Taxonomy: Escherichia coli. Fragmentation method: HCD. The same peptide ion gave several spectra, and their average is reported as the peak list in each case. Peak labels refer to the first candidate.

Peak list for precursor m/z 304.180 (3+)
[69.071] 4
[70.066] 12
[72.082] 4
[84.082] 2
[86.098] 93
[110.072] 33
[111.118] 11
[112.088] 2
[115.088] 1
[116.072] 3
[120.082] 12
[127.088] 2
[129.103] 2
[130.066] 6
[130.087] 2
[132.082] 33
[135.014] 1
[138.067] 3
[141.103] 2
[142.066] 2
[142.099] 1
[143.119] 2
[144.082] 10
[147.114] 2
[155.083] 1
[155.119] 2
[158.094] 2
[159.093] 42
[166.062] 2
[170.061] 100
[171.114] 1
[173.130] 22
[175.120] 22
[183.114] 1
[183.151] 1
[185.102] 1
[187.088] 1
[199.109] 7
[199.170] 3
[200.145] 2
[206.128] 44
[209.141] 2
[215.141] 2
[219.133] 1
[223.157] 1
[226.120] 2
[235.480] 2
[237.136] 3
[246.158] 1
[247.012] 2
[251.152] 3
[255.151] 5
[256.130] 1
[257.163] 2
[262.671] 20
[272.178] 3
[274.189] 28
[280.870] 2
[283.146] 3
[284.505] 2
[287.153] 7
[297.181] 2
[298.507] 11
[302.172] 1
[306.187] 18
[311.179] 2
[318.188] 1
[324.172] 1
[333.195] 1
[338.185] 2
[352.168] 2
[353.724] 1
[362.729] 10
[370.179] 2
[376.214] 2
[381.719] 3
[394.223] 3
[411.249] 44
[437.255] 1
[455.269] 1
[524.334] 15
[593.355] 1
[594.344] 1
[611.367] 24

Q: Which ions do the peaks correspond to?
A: 175.120 (y1) | 274.189 (y2) | 411.249 (y3) | 206.128 (y3(2+)) | 524.334 (y4) | 262.671 (y4(2+)) | 611.367 (y5) | 306.187 (y5(2+)) | 362.729 (y6(2+)) | 158.094 (y1-NH3) | 257.163 (y2-NH3) | 394.223 (y3-NH3) | 593.355 (y5-H2O) | 594.344 (y5-NH3) | 297.181 (y5-H2O(2+)) | 353.724 (y6-H2O(2+)) | 272.178 (a2) | 298.507 (prec-NH3(3+)) | 209.141 (internal HV-CO) | 223.157 (internal IH-CO) | 237.136 (internal HV) | 251.152 (internal IH) | 338.185 (internal SIH) | 437.255 (internal SIHV) | 72.082 (V immonium) | 86.098 (L/I immonium) | 110.072 (H immonium) | 112.088 (R-NH3 immonium) | 159.093 (W immonium)

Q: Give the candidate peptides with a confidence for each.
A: WLSIHVR
Match confidence: 99%

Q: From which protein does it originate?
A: Ubiquinone biosynthesis accessory factor UbiT (ubiT, P64599), residues 57 to 63.

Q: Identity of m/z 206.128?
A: Ion y3(2+) is the peak at m/z 206.128: the last 3 residues (HVR), charge 2+.